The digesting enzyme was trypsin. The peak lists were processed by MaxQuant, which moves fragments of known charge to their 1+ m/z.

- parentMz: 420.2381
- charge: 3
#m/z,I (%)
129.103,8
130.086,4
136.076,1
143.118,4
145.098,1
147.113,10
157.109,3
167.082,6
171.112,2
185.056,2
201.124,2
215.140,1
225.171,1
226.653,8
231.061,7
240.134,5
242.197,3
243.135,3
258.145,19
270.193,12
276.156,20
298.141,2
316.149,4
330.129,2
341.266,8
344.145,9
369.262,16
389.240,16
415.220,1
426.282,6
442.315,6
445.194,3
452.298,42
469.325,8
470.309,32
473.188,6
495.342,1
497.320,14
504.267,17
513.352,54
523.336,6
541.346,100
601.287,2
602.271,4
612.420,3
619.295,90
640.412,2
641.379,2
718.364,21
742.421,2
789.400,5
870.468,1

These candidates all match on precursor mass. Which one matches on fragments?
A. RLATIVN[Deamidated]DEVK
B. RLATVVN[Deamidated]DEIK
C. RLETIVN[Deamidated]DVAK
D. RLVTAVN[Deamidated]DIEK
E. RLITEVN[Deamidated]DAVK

D, sequence RLVTAVN[Deamidated]DIEK. The b and y ions that match come to 2 for A, 9 for B, 2 for C, 13 for D and 2 for E.

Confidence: almost certain, 99%
Peaks accounted for: y1 147.113; y2 276.156; y3 389.240; y4 504.267; y5 619.295; y6 718.364; y7 789.400; b2 270.193; b3 369.262; b4 470.309; b5 541.346; b6 640.412; b8 870.468; y1-H2O 129.103; y1-NH3 130.086; y2-H2O 258.145; y5-H2O 601.287; y5-NH3 602.271; b4-H2O 452.298; b4-H2O^2 226.653; b5-H2O 523.336; a2 242.197; a3 341.266; a4 442.315; a5 513.352; a6 612.420; internal-AV-CO 143.118; internal-AV 171.112; internal-VT 201.124; internal-IE-CO 215.140; internal-N[Deamidated]D 231.061; internal-IE 243.135; internal-VN[Deamidated]D 330.129; internal-N[Deamidated]DI 344.145; internal-N[Deamidated]DIE 473.188